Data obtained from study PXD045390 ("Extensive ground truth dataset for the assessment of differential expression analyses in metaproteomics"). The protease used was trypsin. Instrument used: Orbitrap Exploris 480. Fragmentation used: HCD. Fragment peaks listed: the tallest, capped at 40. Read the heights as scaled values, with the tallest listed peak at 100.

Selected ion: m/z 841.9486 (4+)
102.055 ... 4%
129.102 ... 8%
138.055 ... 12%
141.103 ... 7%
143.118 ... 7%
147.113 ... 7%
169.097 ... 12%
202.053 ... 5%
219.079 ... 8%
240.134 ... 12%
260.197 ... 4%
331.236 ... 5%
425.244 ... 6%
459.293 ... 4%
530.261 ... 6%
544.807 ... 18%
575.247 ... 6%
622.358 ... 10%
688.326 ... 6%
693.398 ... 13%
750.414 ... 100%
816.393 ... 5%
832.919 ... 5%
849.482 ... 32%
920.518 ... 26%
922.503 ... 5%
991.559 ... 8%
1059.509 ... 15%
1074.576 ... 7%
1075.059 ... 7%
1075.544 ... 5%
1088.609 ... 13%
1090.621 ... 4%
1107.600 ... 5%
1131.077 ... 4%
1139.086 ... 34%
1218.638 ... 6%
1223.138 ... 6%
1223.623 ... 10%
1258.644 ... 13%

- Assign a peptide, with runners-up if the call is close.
  AM[+15.9949]ENLLQKDPSINVIHTINEPAAVGAYQALK
Posterior probability: 99%

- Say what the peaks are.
  y1 at 147.113; y2 at 260.197; y3 at 331.236; y4 at 459.293; y5 at 622.358; y6 at 693.398; y7 at 750.414; y8 at 849.482; y8++ at 425.244; y9 at 920.518; y10 at 991.559; y11 at 1088.609; y11++ at 544.807; b2 at 219.079; b5 at 575.247; b6 at 688.326; b7 at 816.393; b9 at 1059.509; b9++ at 530.261; b20++ at 1139.086; b22++ at 1223.138; b23++ at 1258.644; y1-H2O at 129.102; internal-PA-CO at 141.103; internal-PA at 169.097; internal-PAA at 240.134; imm. E at 102.055

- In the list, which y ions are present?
  y1, y2, y3, y4, y5, y6, y7, y8, y9, y10 and y11.

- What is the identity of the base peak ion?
  The ion y7 accounts for m/z 750.414: the last 7 residues (GAYQALK), charge 1+.

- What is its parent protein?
  Solute-binding component of ABC transporter (RL0489, Q1MM20, Rhizobium johnstonii), residues 214 to 244 (other genes whose proteins hold it: 9).